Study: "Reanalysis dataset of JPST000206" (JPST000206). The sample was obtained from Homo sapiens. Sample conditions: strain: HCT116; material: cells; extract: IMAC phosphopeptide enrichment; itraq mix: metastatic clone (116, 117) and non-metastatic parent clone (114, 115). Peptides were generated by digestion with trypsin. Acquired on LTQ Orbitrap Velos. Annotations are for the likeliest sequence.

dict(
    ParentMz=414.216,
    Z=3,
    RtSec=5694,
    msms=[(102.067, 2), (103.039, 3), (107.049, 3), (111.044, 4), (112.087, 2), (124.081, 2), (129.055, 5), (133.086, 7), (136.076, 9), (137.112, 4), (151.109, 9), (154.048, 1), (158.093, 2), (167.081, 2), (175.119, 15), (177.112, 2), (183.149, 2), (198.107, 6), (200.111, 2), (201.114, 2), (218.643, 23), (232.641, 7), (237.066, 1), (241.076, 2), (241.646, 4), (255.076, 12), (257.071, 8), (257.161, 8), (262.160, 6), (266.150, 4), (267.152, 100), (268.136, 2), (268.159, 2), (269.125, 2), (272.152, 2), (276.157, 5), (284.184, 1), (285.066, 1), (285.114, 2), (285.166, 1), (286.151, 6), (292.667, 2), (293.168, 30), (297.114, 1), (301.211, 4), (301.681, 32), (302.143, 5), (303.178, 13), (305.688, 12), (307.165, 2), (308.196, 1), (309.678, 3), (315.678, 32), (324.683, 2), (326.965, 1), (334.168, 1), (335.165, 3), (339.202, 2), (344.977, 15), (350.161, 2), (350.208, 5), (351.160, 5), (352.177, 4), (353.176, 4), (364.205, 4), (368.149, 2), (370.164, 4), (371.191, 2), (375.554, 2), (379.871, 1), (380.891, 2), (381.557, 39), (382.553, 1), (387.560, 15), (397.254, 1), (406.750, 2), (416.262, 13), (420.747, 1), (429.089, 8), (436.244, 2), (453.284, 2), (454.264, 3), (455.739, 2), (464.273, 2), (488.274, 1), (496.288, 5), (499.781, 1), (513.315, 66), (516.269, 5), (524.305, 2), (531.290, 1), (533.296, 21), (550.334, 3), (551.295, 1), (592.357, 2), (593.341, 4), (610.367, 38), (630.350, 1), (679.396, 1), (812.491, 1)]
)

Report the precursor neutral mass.
1239.626 Da; that is (m/z − 1.00728) times 3.

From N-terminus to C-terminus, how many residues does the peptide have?
Residues: 8.

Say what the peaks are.
175.119 is y1; 303.178 is y2; 416.262 is y3; 513.315 is y4; 257.161 is y4++; 610.367 is y5; 305.688 is y5++; 301.211 is b1; 151.109 is b1++; 464.273 is b2; 232.641 is b2++; 158.093 is y1-NH3; 285.166 is y2-H2O; 286.151 is y2-NH3; 496.288 is y4-NH3; 593.341 is y5-NH3; 533.296 is b3-H3PO4; 267.152 is b3-H3PO4++; 630.350 is b4-H3PO4; 315.678 is b4-H3PO4++; 364.205 is b5-H3PO4++; 420.747 is b6-H3PO4++; 381.557 is precursor-H3PO4+++; 308.196 is internal PPI; 339.202 is internal PIQ; 112.087 is Imm-R-NH3; 136.076 is Imm-Y

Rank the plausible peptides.
[iTRAQ4plex]-RYS[Phospho]PPIQR (prob. 99%)